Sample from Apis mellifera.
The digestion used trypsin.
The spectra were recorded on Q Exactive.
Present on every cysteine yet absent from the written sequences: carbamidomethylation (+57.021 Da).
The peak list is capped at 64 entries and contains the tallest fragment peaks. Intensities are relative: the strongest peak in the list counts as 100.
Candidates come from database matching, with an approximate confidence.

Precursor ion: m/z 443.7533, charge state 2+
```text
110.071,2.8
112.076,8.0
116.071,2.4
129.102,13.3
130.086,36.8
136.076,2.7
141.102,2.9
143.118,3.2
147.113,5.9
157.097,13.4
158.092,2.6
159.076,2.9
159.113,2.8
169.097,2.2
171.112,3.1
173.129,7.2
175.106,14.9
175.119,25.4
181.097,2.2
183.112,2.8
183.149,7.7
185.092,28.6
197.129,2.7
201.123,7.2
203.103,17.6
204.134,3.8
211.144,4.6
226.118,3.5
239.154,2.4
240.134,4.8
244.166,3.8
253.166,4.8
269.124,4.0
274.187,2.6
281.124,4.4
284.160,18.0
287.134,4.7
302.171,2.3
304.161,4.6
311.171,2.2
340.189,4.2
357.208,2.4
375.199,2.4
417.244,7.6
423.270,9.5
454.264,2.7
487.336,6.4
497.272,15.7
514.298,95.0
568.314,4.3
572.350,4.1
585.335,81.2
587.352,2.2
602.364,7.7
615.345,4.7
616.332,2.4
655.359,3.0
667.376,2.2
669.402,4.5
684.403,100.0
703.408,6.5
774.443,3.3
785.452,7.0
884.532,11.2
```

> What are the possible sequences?
TTVAPIER, probability 99%

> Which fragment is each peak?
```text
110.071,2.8 [n/a]
112.076,8.0 [n/a]
116.071,2.4 [n/a]
129.102,13.3 [n/a]
130.086,36.8 [n/a]
136.076,2.7 [n/a]
141.102,2.9 [int(AP-CO)]
143.118,3.2 [int(VA-CO)]
147.113,5.9 [n/a]
157.097,13.4 [n/a]
158.092,2.6 [y1-NH3]
159.076,2.9 [n/a]
159.113,2.8 [n/a]
169.097,2.2 [int(AP)]
171.112,3.1 [int(VA)]
173.129,7.2 [int(TV-CO)]
175.106,14.9 [a2]
175.119,25.4 [y1]
181.097,2.2 [n/a]
183.112,2.8 [int(TV-H2O)]
183.149,7.7 [int(PI-CO)]
185.092,28.6 [b2-H2O]
197.129,2.7 [n/a]
201.123,7.2 [int(TV)]
203.103,17.6 [b2]
204.134,3.8 [n/a]
211.144,4.6 [int(PI)]
226.118,3.5 [n/a]
239.154,2.4 [n/a]
240.134,4.8 [n/a]
244.166,3.8 [n/a]
253.166,4.8 [n/a]
269.124,4.0 [n/a]
274.187,2.6 [n/a]
281.124,4.4 [n/a]
284.160,18.0 [b3-H2O]
287.134,4.7 [y2-NH3]
302.171,2.3 [b3]
304.161,4.6 [y2]
311.171,2.2 [n/a]
340.189,4.2 [int(PIE)]
357.208,2.4 [n/a]
375.199,2.4 [n/a]
417.244,7.6 [y3]
423.270,9.5 [n/a]
454.264,2.7 [n/a]
487.336,6.4 [n/a]
497.272,15.7 [y4-NH3]
514.298,95.0 [y4]
568.314,4.3 [y5-NH3]
572.350,4.1 [n/a]
585.335,81.2 [y5]
587.352,2.2 [n/a]
602.364,7.7 [n/a]
615.345,4.7 [n/a]
616.332,2.4 [n/a]
655.359,3.0 [n/a]
667.376,2.2 [y6-NH3]
669.402,4.5 [n/a]
684.403,100.0 [y6]
703.408,6.5 [n/a]
774.443,3.3 [n/a]
785.452,7.0 [y7]
884.532,11.2 [n/a]
```

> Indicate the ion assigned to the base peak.
m/z 684.403, ion y6, the last 6 residues (VAPIER), charge 1+.

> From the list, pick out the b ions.
b2 and b3.